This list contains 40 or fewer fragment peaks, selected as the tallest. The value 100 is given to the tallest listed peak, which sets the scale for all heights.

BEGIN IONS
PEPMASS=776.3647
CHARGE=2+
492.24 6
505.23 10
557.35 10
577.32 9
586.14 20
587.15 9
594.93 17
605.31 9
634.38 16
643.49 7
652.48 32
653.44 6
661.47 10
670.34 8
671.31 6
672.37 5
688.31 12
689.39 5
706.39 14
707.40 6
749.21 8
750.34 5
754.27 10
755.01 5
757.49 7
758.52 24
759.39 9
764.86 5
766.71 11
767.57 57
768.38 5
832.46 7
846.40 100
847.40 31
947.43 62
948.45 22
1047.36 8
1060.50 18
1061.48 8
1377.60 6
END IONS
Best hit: TFDQLTPDESKDR - firm, 99%
Formula: C65H102N18O26
Calculated monoisotopic mass: 1550.7213 Da
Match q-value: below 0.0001
Observed mass: 1550.715 Da
Residues the ladder does not order: T1-F2, S10-D12
Peak identities: y4 at 505.23; y5 at 634.38; y6 at 749.21; y7 at 846.40; y8 at 947.43; y9 at 1060.50; y10^2 at 594.93; y11^2 at 652.48; b4 at 492.24; b5 at 605.31; b6 at 706.39; b9 at 1047.36; b12 at 1377.60; y11-18^2 at 643.49; b6-18 at 688.31; a5 at 577.32; precursor-18^2 at 767.57; b6+i at 707.40; y7+i at 847.40; y8+i at 948.45; y9+i at 1061.48

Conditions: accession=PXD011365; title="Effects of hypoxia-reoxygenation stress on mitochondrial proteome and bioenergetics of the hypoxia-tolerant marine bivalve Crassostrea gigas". Sampled organism(s): Magallana gigas. Conditions of this sample: material: gill mitochondria; extract: phosphoprotein-enriched mitochondrial proteins. Proteins were proteolysed with trypsin. Expect fragment mass errors of up to 0.5 m/z.